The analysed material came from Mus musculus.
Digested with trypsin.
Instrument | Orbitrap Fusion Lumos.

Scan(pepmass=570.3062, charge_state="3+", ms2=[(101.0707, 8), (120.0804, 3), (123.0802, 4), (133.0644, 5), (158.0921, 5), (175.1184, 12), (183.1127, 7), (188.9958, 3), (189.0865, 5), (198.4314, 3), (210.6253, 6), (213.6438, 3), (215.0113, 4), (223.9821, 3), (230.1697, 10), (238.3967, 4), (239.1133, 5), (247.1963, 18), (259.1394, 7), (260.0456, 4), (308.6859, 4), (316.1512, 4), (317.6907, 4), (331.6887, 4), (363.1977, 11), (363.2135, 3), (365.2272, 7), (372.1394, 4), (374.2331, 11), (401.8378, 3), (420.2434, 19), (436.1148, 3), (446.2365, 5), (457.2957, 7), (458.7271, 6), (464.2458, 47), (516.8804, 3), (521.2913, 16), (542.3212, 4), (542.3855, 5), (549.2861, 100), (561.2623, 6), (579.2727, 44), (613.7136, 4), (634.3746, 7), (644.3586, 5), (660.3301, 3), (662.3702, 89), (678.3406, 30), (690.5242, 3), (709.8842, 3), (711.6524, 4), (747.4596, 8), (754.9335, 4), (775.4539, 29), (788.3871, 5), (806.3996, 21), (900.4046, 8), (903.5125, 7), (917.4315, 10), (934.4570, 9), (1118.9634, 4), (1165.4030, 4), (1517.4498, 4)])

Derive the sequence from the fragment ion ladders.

The precursor ion (m/z 570.3062, charge 3+) has a neutral mass of 1707.897 Da.

y-ion series, C-terminus onward, starting at 19.018 (water plus a proton):
y1 175.1184: +156.1006 = R
y3 363.1977: +188.0793 = maybe G + M, or S + T; order not shown
y4 464.2458: +101.0481 = T
y5 579.2727: +115.0269 = D
y6 678.3406: +99.0679 = V
y7 806.3996: +128.0590 = Q
y8 934.4570: +128.0574 = Q
Remainder from the last y ion to MH+: 774.45 = residues left unassigned

Reading from the N-terminal end, the b series starts at a proton (1.007):
b1 420.2434: +419.2361 = W(+3.99) with the terminal +229.16
b2 549.2861: +129.0427 = E
b3 662.3702: +113.0841 = L/I
b4 775.4539: +113.0837 = L/I
b5 903.5125: +128.0586 = Q

That gives [+229.1629]-W[+3.9949]ELLQQVDT[gap 188.0793]R; these steps do not settle the rest. Any L could be I.

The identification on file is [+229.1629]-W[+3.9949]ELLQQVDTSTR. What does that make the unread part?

The gap of 188.0793 is ST, calculated 188.080.
Calculated mass 1707.899 Da; observed 1707.897 Da.

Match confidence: good
Annotated peaks:
- 549.2861: b2
- 662.3702: b3
- 464.2458: y4
- 579.2727: y5
- 678.3406: y6
- 775.4539: b4
- 806.3996: y7
- 420.2434: b1
- 521.2913: a2
- 175.1184: y1
- 363.1977: y3
- 230.1697: cleaved tag
- 917.4315: y8-NH3
- 934.4570: y8
- 747.4596: a4
- 101.0707: Imm-Q
- 903.5125: b5
- 259.1394: y2-NH3
- 634.3746: a3
- 458.7271: y8-H2O++
- 561.2623: y5-H2O
- 788.3871: y7-H2O
- 189.0865: int(TS)
- 644.3586: b3-H2O
- 446.2365: y4-H2O
- 158.0921: y1-NH3
- 316.1512: int(VDT)
- 660.3301: y6-H2O